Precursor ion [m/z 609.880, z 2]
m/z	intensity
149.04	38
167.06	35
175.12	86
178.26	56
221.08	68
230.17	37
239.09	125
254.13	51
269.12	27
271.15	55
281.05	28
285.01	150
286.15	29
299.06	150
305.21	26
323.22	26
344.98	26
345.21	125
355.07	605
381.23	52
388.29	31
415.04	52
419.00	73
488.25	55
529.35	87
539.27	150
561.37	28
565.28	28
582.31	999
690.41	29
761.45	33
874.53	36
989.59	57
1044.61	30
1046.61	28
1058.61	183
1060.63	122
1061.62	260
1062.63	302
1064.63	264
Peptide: K(+304.21)QEALVAR (likely)
Interpreted peaks: 175.12 -> y1 +R; 529.35 -> y5; 561.37 -> b2 +K(+304.21)Q; 690.41 -> b3 +E; 761.45 -> b4 +A; 381.23 -> b4^2; 874.53 -> b5 +L; 305.21 -> whole tag

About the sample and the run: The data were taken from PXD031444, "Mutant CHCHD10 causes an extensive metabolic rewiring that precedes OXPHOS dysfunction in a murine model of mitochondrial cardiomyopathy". Species of origin: Mus musculus. Experimental condition: material: heart. For digestion, trypsin was used. How were the spectra acquired? On Orbitrap Fusion Lumos, using HCD.